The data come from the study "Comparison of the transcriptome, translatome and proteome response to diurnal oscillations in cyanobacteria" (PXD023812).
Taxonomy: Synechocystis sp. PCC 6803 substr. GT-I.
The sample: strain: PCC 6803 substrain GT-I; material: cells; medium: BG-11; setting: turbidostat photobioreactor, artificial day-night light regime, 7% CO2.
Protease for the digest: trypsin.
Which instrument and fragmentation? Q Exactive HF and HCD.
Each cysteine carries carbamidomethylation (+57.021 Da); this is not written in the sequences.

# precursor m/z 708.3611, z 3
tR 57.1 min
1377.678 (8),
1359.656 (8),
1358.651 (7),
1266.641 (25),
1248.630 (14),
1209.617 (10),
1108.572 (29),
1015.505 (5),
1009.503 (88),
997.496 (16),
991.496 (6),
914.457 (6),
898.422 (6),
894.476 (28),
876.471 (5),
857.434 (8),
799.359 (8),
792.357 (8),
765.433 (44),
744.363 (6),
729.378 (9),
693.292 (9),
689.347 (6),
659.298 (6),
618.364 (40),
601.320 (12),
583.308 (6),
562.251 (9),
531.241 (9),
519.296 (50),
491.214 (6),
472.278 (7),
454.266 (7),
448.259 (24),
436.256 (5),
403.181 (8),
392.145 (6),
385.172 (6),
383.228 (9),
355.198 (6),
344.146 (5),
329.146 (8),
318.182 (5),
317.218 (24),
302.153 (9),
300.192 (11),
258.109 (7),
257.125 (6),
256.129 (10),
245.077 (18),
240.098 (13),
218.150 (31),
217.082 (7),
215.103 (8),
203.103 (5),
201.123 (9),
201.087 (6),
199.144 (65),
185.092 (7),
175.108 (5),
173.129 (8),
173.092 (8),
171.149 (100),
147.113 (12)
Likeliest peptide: VVTTAEQQGTVDEFVAMVAK (very strong)
Calculated mass: 2122.0616 Da
Mass error: -0.1 ppm
Intensity explained: 89%
Taxon: Synechocystis sp.
Observed mass: 2122.061 Da
Stretches of unproven order: T4-A5
Ion assignments:
147.113 y1
171.149 a2
173.092 TA internal
175.108 TT-28 internal
185.092 TT-18 internal
199.144 b2
201.087 AE internal
201.123 y2-17
203.103 TT internal
215.103 VD internal
217.082 DE-28 internal
218.150 y2
240.098 EQ-18 internal
245.077 DE internal
257.125 QQ internal
258.109 EQ internal
300.192 b3
302.153 VAM internal
317.218 y3
318.182 FVA internal
329.146 AEQ internal
344.146 VDE internal
383.228 b4-18
392.145 DEF internal
403.181 TTAE internal
448.259 y4
454.266 b5-18
472.278 b5
491.214 VDEF internal
519.296 y5
583.308 b6-18
601.320 b6
618.364 y6
729.378 b7
765.433 y7
857.434 b8
876.471 y8-18
894.476 y8
914.457 b9
991.496 y9-18
997.496 b10-18
1009.503 y9
1015.505 b10
1108.572 y10
1209.617 y11
1248.630 y12-18
1266.641 y12
1358.651 b13
1359.656 b13 iso1
1377.678 y13-17